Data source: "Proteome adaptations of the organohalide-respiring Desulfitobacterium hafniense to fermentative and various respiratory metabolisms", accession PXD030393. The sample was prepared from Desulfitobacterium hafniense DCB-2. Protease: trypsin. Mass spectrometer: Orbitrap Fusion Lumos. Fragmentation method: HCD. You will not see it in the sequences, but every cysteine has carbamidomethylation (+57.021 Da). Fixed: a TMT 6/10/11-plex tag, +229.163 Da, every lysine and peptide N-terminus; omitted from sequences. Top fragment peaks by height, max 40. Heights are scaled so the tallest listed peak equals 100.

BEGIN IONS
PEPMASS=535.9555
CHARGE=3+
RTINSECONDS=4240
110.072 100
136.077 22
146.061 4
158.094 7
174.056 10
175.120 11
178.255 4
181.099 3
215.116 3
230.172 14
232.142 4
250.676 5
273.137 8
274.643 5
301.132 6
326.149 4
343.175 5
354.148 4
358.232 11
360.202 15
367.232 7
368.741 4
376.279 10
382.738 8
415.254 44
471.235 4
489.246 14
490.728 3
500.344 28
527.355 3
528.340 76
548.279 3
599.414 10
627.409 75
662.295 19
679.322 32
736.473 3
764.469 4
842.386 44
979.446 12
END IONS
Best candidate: QGIVHYW[Trp->Kynurenin]EQGR
Match confidence: 90%
Other candidates: n/a
Theoretical neutral mass: 1604.8262 Da
Error: +11.5 ppm
Share of listed intensity explained: 90%
Backbone bonds with an ion: 10 of 10
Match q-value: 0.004
From protein: 3-isopropylmalate dehydratase large subunit (leuC, Q24XT4)
Location: 89-99
Species: Desulfitobacterium hafniense
Precursor neutral mass: 1604.845 Da
Stretches of unproven order: none
Assigned peaks: 175.120 -> y(1)+; 232.142 -> y(2)+; 360.202 -> y(3)+; 489.246 -> y(4)+; 679.322 -> y(5)+; 842.386 -> y(6)+; 979.446 -> y(7)+; 358.232 -> b(1)+; 415.254 -> b(2)+; 528.340 -> b(3)+; 627.409 -> b(4)+; 764.469 -> b(5)+; 382.738 -> b(5)++; 158.094 -> y(1)-NH3+; 215.116 -> y(2)-NH3+; 343.175 -> y(3)-NH3+; 471.235 -> y(4)-H2O+; 662.295 -> y(5)-NH3+; 500.344 -> a(3)+; 599.414 -> a(4)+; 736.473 -> a(5)+; 273.137 -> internal HY-CO; 301.132 -> internal HY; 354.148 -> internal YW[Trp->Kynurenin]; 110.072 -> H immonium; 136.077 -> Y immonium; 230.172 -> intact tag